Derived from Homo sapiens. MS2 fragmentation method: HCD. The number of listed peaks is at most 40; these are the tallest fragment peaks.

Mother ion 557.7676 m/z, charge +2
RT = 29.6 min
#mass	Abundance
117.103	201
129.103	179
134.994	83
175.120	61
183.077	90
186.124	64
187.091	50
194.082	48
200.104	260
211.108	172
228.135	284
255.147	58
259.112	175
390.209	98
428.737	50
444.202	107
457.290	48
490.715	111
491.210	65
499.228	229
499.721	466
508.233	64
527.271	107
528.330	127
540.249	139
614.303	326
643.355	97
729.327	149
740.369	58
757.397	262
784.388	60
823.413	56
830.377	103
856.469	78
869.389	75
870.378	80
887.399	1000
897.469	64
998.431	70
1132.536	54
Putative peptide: VQGTDSHNTR (prob. 0.99)
Modifications: none
Molecular formula: C43H71N17O18
Calculated monoisotopic mass: 1113.5163 Da
Precursor error: +3.9 ppm
Bonds covered: 8 of 9
Annotated peaks: y1 at 175.120, b2-NH3 at 211.108, b2 at 228.135, y3 at 390.209, y8²⁺ at 444.202, y9-H2O²⁺ at 499.228, y9-NH3²⁺ at 499.721, y9²⁺ at 508.233, y4 at 527.271, y5 at 614.303, y6 at 729.327, y7 at 830.377, y8-H2O at 869.389, y8-NH3 at 870.378, y8 at 887.399, y9-NH3 at 998.431